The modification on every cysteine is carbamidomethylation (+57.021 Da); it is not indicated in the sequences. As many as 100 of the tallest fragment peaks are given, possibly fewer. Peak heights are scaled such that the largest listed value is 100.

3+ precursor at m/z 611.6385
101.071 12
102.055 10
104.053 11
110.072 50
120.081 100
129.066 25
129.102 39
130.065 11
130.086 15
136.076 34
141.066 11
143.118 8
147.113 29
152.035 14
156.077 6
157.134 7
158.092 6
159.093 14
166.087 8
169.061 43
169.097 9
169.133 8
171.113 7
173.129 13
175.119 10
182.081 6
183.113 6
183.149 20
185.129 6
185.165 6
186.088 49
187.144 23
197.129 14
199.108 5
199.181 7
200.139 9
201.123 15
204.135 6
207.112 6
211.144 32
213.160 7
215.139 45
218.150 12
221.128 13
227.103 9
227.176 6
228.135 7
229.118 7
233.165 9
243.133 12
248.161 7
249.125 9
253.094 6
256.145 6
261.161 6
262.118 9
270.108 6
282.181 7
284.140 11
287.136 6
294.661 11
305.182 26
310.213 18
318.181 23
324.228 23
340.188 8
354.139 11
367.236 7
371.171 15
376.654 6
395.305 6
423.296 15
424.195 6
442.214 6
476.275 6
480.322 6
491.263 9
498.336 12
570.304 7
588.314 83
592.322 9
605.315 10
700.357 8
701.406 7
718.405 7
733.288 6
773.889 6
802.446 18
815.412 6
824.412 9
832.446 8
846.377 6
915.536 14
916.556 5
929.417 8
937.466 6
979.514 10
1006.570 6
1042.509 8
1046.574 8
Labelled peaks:
immonium Q 101.071
immonium M 104.053
immonium H 110.072
immonium F 120.081
y1-18 129.102
y1-17 130.086
y1 147.113
a2 158.092
immonium W 159.093
b2-17 169.061
internal IP-28 183.149
b2 186.088
internal LT-28 187.144
internal LT-18 197.129
y2-18 200.139
y2-17 201.123
internal IP 211.144
internal LT 215.139
y2 218.150
internal TF-28 221.128
internal TF 249.125
internal DH 253.094
internal PW-28 256.145
b3-17 270.108
internal PW 284.140
b3 287.136
y5^2 294.661
y3 305.182
internal TDH 354.139
internal PWS 371.171
y4 491.263
y5-18 570.304
y5 588.314
y10^2 592.322
y12^2 700.357
y6 701.406
y13^2 773.889
y7 802.446
y14-18^2 815.412
y14^2 824.412
y8 915.536
y9 1046.574
Candidate: GQTFTDHMLTIPWSAK [secure, 99%]
Modified residues: none | Explained intensity: 61% | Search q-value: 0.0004 | Species: Saccharomyces cerevisiae | Measured neutral mass: 1831.894 Da | Stretches of unproven order: G1-Q2, T5-D6

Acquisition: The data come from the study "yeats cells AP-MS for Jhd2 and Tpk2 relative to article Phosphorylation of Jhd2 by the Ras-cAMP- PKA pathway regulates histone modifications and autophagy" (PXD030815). Sample organism: Saccharomyces cerevisiae. Yeast grown in YPD to OD600 1.0; bead-beater lysis; anti-FLAG or IgG bead pull-down of tagged bait; on-bead reduction, alkylation, trypsin digestion; C18 desalting; nanoLC (PepMap C18, 70 min gradient) on Q Exactive HF, DDA; Proteome Discoverer search with phosphosites. Recorded for this sample: material: affinity-purified protein complexes from cell lysate; medium: YPD rich medium; time: grown to OD600 1.0; extract: anti-FLAG or IgG bead affinity purification, on-bead trypsin digest. The peptides result from digestion with trypsin. Instrument: Q Exactive HF, HCD.